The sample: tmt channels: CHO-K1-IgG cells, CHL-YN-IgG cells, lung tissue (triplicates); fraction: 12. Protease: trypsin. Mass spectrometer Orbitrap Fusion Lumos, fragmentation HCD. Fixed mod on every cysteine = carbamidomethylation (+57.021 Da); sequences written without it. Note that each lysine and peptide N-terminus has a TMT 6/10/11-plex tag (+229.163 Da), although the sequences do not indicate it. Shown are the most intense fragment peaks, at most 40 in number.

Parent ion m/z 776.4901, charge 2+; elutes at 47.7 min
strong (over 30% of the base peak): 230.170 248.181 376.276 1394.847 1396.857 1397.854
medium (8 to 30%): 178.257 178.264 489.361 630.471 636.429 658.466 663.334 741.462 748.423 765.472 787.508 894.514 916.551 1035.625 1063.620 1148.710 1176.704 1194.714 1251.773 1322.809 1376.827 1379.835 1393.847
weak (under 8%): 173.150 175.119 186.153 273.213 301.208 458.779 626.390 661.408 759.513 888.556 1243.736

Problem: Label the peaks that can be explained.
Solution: 376.276 -> y1, 489.361 -> y2, 636.429 -> y3, 765.472 -> y4, 894.514 -> y5, 1251.773 -> y6, 626.390 -> y6++, 301.208 -> b1, 658.466 -> b2, 787.508 -> b3, 916.551 -> b4, 458.779 -> b4++, 1063.620 -> b5, 1176.704 -> b6, 273.213 -> a1, 630.471 -> a2, 759.513 -> a3, 888.556 -> a4, 1035.625 -> a5, 1148.710 -> a6, 230.170 -> tag ion

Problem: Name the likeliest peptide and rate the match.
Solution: AKEEFLK [very high, 99%]

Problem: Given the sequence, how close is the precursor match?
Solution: The error is +1.0 ppm relative to the theoretical m/z of 776.4893.